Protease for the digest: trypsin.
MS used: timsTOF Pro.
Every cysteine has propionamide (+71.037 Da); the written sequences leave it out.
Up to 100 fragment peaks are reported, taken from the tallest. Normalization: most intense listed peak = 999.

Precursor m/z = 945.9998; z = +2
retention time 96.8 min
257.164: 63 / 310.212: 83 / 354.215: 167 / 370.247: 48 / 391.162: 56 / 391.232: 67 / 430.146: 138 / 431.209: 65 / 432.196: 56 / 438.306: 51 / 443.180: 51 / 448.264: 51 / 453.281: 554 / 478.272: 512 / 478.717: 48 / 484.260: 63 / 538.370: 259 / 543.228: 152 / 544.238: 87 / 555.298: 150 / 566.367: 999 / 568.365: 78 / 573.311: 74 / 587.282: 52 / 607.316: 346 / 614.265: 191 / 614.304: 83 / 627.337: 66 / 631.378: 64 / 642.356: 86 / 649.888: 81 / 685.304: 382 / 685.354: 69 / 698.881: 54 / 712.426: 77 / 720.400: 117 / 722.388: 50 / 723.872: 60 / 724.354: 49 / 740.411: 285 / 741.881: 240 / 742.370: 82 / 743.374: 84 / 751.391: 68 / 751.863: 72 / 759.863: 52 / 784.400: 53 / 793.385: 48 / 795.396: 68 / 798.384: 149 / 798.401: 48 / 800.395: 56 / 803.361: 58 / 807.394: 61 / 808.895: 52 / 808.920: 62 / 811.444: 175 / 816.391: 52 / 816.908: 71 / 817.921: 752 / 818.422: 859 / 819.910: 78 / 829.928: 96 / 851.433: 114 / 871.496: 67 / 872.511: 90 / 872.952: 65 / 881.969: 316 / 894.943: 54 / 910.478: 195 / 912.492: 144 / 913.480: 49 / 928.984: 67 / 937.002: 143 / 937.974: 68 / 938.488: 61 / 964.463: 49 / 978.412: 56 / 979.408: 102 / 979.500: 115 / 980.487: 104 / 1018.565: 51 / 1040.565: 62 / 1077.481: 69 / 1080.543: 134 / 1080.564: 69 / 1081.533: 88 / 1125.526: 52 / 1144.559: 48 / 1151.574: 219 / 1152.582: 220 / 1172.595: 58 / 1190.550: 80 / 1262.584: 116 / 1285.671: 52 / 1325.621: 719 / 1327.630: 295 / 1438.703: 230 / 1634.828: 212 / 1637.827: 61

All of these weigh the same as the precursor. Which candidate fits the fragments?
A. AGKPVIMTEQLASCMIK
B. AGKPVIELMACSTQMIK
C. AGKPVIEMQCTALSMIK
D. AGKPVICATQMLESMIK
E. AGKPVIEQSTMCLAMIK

D

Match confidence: 0.99
Fragment annotation: 566.367 is b6 | 818.422 is y14++ isotope | 817.921 is y14++ | 1325.621 is y11 | 453.281 is b5 | 478.272 is y4 | 607.316 is y5 | 881.969 is y15++ | 740.411 is b7 | 538.370 is a6 | 741.881 is b14-H2O++ | 1438.703 is y12 | 1152.582 is y10 isotope | 1151.574 is y10 | 1634.828 is y14 | 910.478 is y16++ | 811.444 is b8 | 354.215 is b4 | 555.298 is int(PVICA) | 912.492 is b9 | 937.002 is p-H2O++ | 1080.543 is y9 | 720.400 is y6 | 979.500 is y8 | 851.433 is y7 | 310.212 is int(PVI) | 742.370 is b14-NH3++ | 391.232 is y3 | 872.952 is b16++ | 257.164 is b3 | 484.260 is int(PVIC) | 808.920 is y14-H2O++ | 1040.565 is b10 | 807.394 is b15-H2O++ | 816.391 is b15++ | 438.306 is int(KPVI) | 722.388 is b7-H2O